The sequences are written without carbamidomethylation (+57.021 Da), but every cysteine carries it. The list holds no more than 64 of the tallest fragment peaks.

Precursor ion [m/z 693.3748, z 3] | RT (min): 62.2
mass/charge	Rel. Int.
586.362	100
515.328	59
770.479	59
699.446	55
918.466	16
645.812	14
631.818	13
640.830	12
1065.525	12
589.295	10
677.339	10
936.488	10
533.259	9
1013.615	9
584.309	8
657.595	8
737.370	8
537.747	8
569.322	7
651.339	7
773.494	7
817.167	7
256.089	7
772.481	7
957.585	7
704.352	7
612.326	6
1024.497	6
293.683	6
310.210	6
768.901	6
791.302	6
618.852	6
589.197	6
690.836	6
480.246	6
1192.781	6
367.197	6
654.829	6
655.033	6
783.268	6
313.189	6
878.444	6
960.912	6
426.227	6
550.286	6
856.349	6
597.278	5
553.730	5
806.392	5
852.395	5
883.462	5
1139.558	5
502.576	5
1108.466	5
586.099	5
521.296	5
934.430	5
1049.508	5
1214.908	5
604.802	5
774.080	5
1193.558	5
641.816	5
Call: EKPAYYALEGSVAIAGAVIR (prob. 0.90)
Theoretical neutral mass: 2077.1208 Da
Share of listed intensity explained: 54%
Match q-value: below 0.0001
Precursor neutral mass: 2077.103 Da
Order not fixed by the main ion series: E1-A4, Y6-L8, G10-V12, G16-R20
Ion assignments: 586.362 = y6, 515.328 = y5, 770.479 = y8, 699.446 = y7, 918.466 = b8-H2O, 645.812 = b12-H2O++, 1065.525 = b9, 589.295 = b5, 936.488 = b8, 533.259 = b9++, 1013.615 = y11, 293.683 = y6++, 654.829 = b12++, 426.227 = b4

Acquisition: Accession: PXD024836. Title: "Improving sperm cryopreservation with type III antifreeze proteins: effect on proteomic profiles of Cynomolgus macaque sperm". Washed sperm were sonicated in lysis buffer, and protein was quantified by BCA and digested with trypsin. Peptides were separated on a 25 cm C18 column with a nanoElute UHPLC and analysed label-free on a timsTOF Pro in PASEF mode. Recorded for this sample: organism: Macaca fascicularis; material: sperm. Digestion was done with trypsin. Source instrument: timsTOF Pro.